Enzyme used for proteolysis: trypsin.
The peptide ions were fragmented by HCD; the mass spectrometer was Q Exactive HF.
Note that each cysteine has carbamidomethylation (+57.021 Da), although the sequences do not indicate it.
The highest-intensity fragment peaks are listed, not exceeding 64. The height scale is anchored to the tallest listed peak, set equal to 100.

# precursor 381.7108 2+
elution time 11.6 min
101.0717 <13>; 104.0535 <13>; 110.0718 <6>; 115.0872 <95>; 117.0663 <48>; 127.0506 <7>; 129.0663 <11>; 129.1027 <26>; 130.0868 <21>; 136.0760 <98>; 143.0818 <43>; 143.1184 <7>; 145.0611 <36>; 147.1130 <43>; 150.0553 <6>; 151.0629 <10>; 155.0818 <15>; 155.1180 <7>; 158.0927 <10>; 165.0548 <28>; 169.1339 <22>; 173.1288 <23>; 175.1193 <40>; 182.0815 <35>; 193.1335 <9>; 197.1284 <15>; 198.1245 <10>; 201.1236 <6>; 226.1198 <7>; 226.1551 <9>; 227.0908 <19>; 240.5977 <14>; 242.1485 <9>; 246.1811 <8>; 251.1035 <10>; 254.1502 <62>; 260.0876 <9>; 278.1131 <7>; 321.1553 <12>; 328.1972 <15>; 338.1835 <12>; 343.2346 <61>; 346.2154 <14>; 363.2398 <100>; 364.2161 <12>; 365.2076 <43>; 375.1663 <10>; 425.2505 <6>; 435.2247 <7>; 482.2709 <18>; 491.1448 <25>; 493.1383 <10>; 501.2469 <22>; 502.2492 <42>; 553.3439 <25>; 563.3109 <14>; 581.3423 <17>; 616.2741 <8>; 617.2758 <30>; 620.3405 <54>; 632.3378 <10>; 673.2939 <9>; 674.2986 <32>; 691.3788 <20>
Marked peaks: [(115.0872, "a2+"), (129.1027, "y1-H2O+"), (130.0868, "y1-NH3+"), (136.0760, "Imm-Y"), (143.0818, "b2+"), (147.1130, "y1+"), (246.1811, "y2+"), (278.1131, "internal-GGY"), (343.2346, "y3+"), (375.1663, "internal-GGYP"), (620.3405, "y6+"), (691.3788, "y7+")]
Proposed peptide: AAGGYPVK
Conf.: confident, 99%
Other possibilities: -
Elemental formula: C35H55N9O10
Theoretical neutral mass: 761.4072 Da
Mass error: -0.2 ppm
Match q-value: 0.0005
Residues the ladder does not order: G3-Y5